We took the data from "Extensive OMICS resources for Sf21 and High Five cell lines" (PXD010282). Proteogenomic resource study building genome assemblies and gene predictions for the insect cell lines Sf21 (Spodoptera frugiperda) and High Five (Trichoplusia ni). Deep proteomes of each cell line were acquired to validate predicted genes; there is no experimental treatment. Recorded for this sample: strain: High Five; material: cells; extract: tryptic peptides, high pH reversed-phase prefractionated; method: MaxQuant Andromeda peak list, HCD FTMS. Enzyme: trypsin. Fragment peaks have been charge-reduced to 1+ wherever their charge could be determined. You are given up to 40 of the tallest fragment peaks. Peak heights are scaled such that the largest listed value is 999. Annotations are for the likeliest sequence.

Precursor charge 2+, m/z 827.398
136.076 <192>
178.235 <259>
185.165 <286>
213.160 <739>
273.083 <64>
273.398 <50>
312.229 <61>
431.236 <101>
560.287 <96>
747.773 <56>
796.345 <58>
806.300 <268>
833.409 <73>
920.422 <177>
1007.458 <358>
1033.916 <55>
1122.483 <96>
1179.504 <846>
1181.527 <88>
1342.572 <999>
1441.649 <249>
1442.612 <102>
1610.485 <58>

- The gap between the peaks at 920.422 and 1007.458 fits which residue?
  They sit 87.036 apart, and that matches serine (S) (residue mass 87.032).

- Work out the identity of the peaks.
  {"y5": 431.236, "y9": 920.422, "y10": 1007.458, "y11": 1122.483, "y12": 1179.504, "y13": 1342.572, "y14": 1441.649, "b2": 213.160, "b3": 312.229, "a2": 185.165, "immonium Y": 136.076}

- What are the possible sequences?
  LVVYGDSSC[+57.0215]LEGGAAR
Probability: 99%

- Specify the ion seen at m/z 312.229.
  m/z 312.229: b3, the first 3 residues (LVV), charge 1+.